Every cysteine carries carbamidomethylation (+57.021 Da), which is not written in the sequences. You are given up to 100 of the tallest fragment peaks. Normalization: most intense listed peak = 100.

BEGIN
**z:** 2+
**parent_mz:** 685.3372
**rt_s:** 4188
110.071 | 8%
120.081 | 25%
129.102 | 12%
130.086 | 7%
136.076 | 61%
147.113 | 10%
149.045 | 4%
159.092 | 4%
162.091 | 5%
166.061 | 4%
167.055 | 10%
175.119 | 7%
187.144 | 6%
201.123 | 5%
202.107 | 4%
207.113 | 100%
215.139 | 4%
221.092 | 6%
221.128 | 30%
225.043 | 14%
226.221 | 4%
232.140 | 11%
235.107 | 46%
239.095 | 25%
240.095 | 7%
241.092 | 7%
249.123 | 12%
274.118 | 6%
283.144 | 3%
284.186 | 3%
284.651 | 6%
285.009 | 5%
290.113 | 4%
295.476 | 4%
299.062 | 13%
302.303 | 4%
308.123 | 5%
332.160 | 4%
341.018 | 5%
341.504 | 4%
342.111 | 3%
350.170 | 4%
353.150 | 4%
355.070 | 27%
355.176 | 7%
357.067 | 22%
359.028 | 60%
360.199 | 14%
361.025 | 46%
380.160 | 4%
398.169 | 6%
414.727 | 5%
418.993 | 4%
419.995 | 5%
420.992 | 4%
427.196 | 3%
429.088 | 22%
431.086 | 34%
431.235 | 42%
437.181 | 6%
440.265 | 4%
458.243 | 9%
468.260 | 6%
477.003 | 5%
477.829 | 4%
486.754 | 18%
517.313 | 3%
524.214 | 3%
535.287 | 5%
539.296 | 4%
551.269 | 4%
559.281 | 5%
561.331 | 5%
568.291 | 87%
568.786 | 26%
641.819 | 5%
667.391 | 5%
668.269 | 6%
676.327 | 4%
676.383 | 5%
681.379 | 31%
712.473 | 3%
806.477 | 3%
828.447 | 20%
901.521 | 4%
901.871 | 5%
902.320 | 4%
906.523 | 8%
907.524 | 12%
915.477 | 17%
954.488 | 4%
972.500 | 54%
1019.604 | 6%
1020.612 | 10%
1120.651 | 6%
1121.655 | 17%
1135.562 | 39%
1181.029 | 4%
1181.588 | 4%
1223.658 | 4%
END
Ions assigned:
y1+ +R 175.12
y2+ +G 232.14
y3+ +Q 360.20
y4+ +A 431.24
y5+ +H 568.29
y6+ +L 681.38
y7+ +F 828.45
y7++ 414.73
y8+ +S 915.48
y8++ 458.24
y9+ +G 972.50
y9++ 486.75
y10+ +Y 1135.56
y11++ +F 641.82
b2+ +SF 235.11
b3+ +Y 398.17
y5-NH3+ 551.27
y9-H2O+ 954.49
y10-H2O++ 559.28
b3-H2O+ 380.16
b4-H2O+ 437.18
b5-H2O+ 524.21
a2+ 207.11
parent-H2O++ 676.33
internal YG 221.09
internal YGS-H2O 290.11
internal YGS 308.12
H immonium 110.07
F immonium 120.08
Y immonium 136.08
Matches:
* SFYGSFLHAQGR (99%)
Monoisotopic mass: 1368.6575 Da
Error: +1.7 ppm
Share of listed intensity explained: 50%
Backbone bonds with an ion: 11 of 11
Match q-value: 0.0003
Protein match: Transcription factor, component of CCR4 transcriptional complex (A0A0F7SLA0)
Protein's organism: Phaffia rhodozyma

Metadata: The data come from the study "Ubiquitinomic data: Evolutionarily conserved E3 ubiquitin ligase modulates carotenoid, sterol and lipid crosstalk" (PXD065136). The biological material was derived from Phaffia rhodozyma. Sample details: strain: CBS 6938; material: cells; time: 12 h culture; extract: K-ε-GG ubiquitin remnant peptide enrichment. Digestion enzyme: trypsin. Run on Q Exactive HF-X, fragmented with HCD.